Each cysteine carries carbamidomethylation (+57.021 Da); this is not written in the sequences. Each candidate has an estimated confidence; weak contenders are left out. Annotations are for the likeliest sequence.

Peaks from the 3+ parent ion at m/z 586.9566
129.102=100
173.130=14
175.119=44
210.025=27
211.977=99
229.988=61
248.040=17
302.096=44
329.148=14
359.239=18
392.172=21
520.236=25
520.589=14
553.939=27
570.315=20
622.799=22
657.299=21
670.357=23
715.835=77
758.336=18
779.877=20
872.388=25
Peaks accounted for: 175.119 is y1 | 392.172 is y3 | 520.236 is y4 | 657.299 is y5 | 329.148 is y5 2+ | 758.336 is y6 | 872.388 is y7 | 622.799 is y11 2+ | 715.835 is y13 2+ | 779.877 is y14 2+ | 553.939 is y15 3+ | 173.130 is a2
Shortlist: {"VTKADGTTLNTHQGCR": "99%"}
Mass error: +0.1 ppm
Intensity explained: 44%
Bond coverage: 10 of 15
Organism: Pseudomonas aeruginosa
Residues the ladder does not order: A4-D5, G6-L9, G14-C15

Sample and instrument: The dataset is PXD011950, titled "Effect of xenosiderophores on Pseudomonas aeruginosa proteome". The biological material was derived from Pseudomonas aeruginosa PAO1. Sample conditions: strain: PAO1; material: cell lysate; medium: iron-starvation medium. Cleaved with trypsin. These spectra were measured on Q Exactive.